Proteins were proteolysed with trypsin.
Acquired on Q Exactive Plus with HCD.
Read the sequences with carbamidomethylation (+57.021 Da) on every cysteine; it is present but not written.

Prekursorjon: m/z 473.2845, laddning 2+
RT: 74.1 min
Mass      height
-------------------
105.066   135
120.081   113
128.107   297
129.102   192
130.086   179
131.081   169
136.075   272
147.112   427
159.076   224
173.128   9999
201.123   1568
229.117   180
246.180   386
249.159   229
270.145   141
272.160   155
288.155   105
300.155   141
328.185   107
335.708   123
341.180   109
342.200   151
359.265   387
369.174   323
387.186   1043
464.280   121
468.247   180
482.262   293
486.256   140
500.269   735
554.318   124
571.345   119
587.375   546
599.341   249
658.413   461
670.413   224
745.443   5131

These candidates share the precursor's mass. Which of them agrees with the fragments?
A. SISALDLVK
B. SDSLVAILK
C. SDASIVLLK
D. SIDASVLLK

Choice A (SISALDLVK). Totals of matched b and y ions: 8 for A, 1 for B, 1 for C and 4 for D.

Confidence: 99%
Identified fragments: 129.10 y1-H2O; 130.09 y1-NH3; 131.08 SA-CO internal; 147.11 y1; 159.08 SA internal; 173.13 a2; 201.12 b2; 229.12 LD internal; 246.18 y2; 270.15 b3-H2O; 272.16 ISA internal; 288.16 b3; 300.16 ALD internal; 328.19 DLV internal; 341.18 b4-H2O; 342.20 LDL internal; 359.27 y3; 387.19 SALD internal; 464.28 precursor-H2O²⁺; 587.38 y5; 658.41 y6; 745.44 y7